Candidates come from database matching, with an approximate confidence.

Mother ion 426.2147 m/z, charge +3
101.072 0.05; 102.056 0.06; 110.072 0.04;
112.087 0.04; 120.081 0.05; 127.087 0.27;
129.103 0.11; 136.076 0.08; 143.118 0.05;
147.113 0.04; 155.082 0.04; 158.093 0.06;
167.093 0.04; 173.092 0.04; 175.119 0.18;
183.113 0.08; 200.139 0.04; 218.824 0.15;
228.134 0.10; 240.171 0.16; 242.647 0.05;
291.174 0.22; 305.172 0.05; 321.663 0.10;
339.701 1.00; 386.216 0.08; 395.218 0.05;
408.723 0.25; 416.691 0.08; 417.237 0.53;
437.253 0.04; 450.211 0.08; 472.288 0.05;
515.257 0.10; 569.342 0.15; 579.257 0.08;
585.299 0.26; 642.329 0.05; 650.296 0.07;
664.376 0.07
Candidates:
1) QVVQATAEQM[Oxidation]R, probability 0.90
Mods: oxidation on M10 | Precursor mass error: -1.5 ppm | Explained intensity: 19% | Backbone bonds with an ion: 5 of 10 | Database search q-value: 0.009 | Residues the ladder does not order: Q1-V2, V3-T6, Q9-M10
Peak annotations:
m/z 175.119: y1
m/z 450.211: y3
m/z 579.257: y4
m/z 650.296: y5
m/z 228.134: b2
m/z 158.093: y1-NH3
m/z 386.216: y3-CH4SO
m/z 515.257: y4-CH4SO
m/z 437.253: b4-H2O
m/z 101.072: a1
m/z 200.139: a2
m/z 102.056: imm(E)
m/z 112.087: imm(R-NH3)

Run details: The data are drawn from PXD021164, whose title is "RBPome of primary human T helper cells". In terms of species, the sample is from Homo sapiens. Sample details: material: CD4+ T helper cells (TH0 culture); treatment: UV crosslinking; extract: oligo-dT RNA interactome capture eluate, RNase treated. Digestion protease: trypsin. Instrument: Q Exactive HF; fragmentation: HCD.